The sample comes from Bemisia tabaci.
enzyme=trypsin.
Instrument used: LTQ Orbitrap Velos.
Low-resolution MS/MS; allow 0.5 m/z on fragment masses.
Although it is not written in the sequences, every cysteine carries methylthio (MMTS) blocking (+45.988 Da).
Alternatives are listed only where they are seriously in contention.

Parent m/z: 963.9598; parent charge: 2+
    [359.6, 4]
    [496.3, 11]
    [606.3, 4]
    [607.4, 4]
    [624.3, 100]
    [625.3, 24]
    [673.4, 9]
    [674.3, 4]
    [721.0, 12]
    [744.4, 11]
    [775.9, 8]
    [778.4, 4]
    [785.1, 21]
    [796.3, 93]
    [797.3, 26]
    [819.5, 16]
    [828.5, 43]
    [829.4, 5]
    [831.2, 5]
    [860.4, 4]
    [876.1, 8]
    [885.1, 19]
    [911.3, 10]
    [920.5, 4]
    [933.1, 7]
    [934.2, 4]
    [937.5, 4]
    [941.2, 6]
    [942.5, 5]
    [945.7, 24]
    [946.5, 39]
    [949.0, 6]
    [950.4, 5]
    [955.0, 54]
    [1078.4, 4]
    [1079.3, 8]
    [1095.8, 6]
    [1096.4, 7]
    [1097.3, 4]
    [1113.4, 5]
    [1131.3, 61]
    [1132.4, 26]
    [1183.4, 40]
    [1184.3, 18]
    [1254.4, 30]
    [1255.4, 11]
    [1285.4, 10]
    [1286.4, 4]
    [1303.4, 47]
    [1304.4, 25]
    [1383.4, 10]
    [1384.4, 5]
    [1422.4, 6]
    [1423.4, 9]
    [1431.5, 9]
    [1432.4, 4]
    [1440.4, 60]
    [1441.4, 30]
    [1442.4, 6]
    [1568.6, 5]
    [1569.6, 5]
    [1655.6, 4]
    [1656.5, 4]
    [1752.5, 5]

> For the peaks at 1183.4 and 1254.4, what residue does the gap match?
Observed 71.0, residue mass 71.0, matched to alanine (A).

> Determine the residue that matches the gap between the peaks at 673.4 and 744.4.
Peak-to-peak difference 71.0; matches alanine (A), residue mass 71.0.

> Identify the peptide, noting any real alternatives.
SAISKGEASQGDGDKGTYR
Match confidence: almost certain

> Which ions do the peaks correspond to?
y_4	496.3
y_5-H2O	606.3
y_5	624.3
y_5 M+1	625.3
b_7	673.4
b_7 M+1	674.3
y_14++	721.0
b_8	744.4
y_15-H2O++	775.9
y_7-H2O	778.4
y_15++	785.1
y_7	796.3
y_7 M+1	797.3
y_16++	828.5
b_9	831.2
y_17++	885.1
y_8	911.3
y_18++	920.5
b_10-H2O	941.2
b_10-NH3	942.5
y_9-H2O	950.4
prec-H2O++	955.0
y_10-H2O	1078.4
y_10-NH3	1079.3
y_10	1096.4
y_10 M+1	1097.3
b_12-H2O	1113.4
b_12	1131.3
b_12 M+1	1132.4
y_11	1183.4
y_11 M+1	1184.3
y_12	1254.4
y_12 M+1	1255.4
b_14-H2O	1285.4
b_14	1303.4
b_14 M+1	1304.4
y_13	1383.4
y_13 M+1	1384.4
y_14-H2O	1422.4
y_14-NH3	1423.4
b_15	1431.5
b_15 M+1	1432.4
y_14	1440.4
y_14 M+1	1441.4
y_15	1568.6
y_15 M+1	1569.6
y_16	1655.6
y_16 M+1	1656.5
b_18	1752.5

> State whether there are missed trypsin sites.
2; cleavage was missed after K5 and K15.

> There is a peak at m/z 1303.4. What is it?
Ion b_14 is the peak at m/z 1303.4: the first 14 residues (SAISKGEASQGDGD), charge 1+.

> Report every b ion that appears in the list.
b7, b8, b9, b12, b14, b15 and b18.

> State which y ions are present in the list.
y4, y5, y7, y8, y10, y11, y12, y13, y14, y15, y16, y17 and y18.